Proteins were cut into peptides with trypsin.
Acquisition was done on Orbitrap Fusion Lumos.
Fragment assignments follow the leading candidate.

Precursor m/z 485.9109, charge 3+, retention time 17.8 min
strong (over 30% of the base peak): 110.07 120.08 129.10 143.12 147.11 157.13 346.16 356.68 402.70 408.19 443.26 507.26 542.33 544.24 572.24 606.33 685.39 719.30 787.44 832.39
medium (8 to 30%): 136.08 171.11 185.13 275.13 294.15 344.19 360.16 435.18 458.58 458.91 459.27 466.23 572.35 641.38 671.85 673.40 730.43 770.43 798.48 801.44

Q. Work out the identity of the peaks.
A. 147.11 -> y1 +K, 294.15 -> y2 +M(ox), 408.19 -> y3 +N, 507.26 -> y4 +V, 606.33 -> y5 +V, 129.10 -> y1-H2O, 344.19 -> y3-CH4SO, 443.26 -> y4-CH4SO, 542.33 -> y5-CH4SO, 435.18 -> b3-H2O, 572.24 -> b4-H2O, 719.30 -> b5-H2O, 360.16 -> b5-H2O 2+, 832.39 -> b6-H2O, 466.23 -> b7-H2O 2+, 110.07 -> immonium H, 120.08 -> immonium F

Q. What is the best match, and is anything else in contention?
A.
- EWHHFLVVNM(ox)K: confident, 99%

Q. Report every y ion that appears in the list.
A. y1, y2, y3, y4 and y5.